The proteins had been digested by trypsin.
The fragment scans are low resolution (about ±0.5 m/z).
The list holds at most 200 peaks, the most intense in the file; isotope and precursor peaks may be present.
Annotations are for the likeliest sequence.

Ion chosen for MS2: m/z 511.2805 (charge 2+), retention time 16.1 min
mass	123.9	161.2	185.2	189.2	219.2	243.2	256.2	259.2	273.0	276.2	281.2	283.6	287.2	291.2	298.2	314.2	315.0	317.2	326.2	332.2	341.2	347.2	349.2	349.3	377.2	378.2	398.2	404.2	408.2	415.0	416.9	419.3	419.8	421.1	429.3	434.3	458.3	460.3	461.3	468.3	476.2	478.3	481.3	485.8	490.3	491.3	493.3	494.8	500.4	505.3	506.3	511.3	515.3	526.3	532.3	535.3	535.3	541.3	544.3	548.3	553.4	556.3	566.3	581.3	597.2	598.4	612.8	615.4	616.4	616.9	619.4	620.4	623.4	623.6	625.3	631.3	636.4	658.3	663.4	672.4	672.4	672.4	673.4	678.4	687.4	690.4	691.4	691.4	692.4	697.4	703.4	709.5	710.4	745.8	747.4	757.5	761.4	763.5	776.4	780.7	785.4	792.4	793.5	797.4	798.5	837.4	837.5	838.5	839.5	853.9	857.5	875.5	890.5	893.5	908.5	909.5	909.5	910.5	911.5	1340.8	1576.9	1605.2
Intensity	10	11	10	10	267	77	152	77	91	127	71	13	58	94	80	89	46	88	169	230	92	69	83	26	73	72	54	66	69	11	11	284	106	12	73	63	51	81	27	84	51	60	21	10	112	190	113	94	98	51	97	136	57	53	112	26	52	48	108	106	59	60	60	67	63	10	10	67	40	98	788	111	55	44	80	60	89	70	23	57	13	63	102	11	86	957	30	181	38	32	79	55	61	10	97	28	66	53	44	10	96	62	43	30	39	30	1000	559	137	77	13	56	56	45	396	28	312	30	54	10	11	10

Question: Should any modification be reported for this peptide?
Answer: No, there is none to report.

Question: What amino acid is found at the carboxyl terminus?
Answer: Residue: lysine (K).

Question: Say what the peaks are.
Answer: 276.2 [y2]; 377.2 [y3]; 490.3 [y4]; 619.4 [y5]; 690.4 [y6]; 837.5 [y7]; 419.3 [y7²⁺]; 908.5 [y8]; 332.2 [b3]; 532.3 [b5]; 875.5 [b8]; 259.2 [y2-NH3]; 672.4 [y6-H2O]; 673.4 [y6-NH3]; 890.5 [y8-H2O]; 314.2 [b3-H2O]; 620.4 [y5 13C]; 691.4 [y6 13C]; 838.5 [y7 13C]; 909.5 [y8 13C]

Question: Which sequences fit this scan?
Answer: LAFAEITEK - firm, 99%

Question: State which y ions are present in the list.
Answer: y2, y3, y4, y5, y6, y7 and y8.

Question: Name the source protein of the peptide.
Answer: Vacuolar protein 8 (VAC8, P39968), residues 69 to 77.

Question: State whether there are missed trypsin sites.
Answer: Zero missed sites.

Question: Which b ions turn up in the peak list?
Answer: b3, b5 and b8.